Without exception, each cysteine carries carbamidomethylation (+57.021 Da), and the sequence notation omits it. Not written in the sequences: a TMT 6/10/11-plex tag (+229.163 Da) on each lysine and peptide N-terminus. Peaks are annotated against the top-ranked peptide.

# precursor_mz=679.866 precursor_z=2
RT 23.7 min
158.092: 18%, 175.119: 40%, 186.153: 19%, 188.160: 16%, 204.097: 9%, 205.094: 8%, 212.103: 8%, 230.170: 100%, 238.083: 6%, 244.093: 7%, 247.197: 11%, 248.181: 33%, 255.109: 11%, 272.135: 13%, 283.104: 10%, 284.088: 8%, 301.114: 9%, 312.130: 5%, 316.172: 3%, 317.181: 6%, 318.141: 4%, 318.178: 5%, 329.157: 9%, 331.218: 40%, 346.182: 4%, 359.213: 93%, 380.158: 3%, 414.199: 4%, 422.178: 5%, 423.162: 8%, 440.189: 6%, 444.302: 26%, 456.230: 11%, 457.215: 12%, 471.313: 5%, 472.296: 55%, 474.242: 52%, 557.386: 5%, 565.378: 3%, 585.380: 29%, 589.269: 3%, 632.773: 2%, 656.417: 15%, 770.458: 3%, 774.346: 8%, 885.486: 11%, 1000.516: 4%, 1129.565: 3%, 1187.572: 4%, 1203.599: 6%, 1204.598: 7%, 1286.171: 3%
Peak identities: y(1)-NH3 (158.092); y(1) (175.119); tag ion (230.170); DQ internal (244.093); y(2)-NH3 (272.135); AND internal (301.114); y(3)-NH3 (329.157); a(1) (331.218); y(3) (346.182); b(1) (359.213); IAND internal (414.199); a(2) (444.302); y(4)-H2O (456.230); y(4)-NH3 (457.215); b(2) (472.296); y(4) (474.242); a(3) (557.386); b(3) (585.380); y(5) (589.269); b(4) (656.417); b(5) (770.458); y(7) (774.346); b(6) (885.486); y(9) (1000.516)
Possible peptides:
* EIIANDQGNR, fairly high
* EILANDQGNR, very low
PTMs: only the fixed ones; Chemical formula: C53[13C]4H96N17[15N]O20; Explained intensity: 72%; Bonds covered: 8 of 9

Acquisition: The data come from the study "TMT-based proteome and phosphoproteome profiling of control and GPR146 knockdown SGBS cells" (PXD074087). Derived from Homo sapiens. Urea lysis, TCEP/chloroacetamide, Lys-C/trypsin digestion, HLB desalting; TiO2 phosphopeptide enrichment; TMT6plex labelling, pooling, high-pH RP fractionation; nLC1000 with 50 cm EasySpray C18, 70 min gradient, Orbitrap Fusion Lumos DDA positive mode, HCD. Recorded for this sample: strain: SGBS; material: preadipocyte cells; extract: TiO2-enriched phosphopeptides; multiplexed conditions: control and GPR146 knockdown, 3 replicates each. Protease for the digest: trypsin. Instrument = Orbitrap Fusion Lumos; fragmentation = HCD.